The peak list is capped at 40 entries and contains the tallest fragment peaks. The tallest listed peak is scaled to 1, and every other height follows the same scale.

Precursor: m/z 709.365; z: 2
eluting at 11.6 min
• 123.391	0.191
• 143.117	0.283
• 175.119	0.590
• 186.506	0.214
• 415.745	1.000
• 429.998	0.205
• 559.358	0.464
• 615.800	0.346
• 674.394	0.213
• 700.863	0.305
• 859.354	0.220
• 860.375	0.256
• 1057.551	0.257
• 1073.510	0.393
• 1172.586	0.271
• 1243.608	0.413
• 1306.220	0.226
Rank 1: GIC(+71.04)GADRDTIVAR
ID confidence: 0.70
Other possibilities: none of these, 0.30
Observed mass: 1416.715 Da
Peaks accounted for:
• 123.391	0.191 none
• 143.117	0.283 a2
• 175.119	0.590 y1
• 186.506	0.214 none
• 415.745	1.000 y7^2
• 429.998	0.205 none
• 559.358	0.464 y5
• 615.800	0.346 y11-17^2
• 674.394	0.213 y6
• 700.863	0.305 precursor-17^2
• 859.354	0.220 none
• 860.375	0.256 none
• 1057.551	0.257 none
• 1073.510	0.393 b10
• 1172.586	0.271 b11
• 1243.608	0.413 b12
• 1306.220	0.226 none

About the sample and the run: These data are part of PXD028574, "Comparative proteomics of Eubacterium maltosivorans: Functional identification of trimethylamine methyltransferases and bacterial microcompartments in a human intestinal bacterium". Source species: Eubacterium maltosivorans. Eubacterium maltosivorans, a human gut bacterium, was grown on different quaternary amines (carnitine, choline, betaine) and a further condition to identify proteins such as trimethylamine methyltransferases and bacterial microcompartment proteins involved in their degradation. Each condition was done in two biological replicates and analysed by shotgun proteomics. Sample conditions: material: cells; medium: basal medium with 2.5 g/L peptone and 2.5 g/L yeast extract; treatment: carnitine; dose: 20 mM; time: late exponential phase. The protein sample was treated with trypsin for digestion. The spectra come from Orbitrap Exploris 480, and fragmentation was by HCD.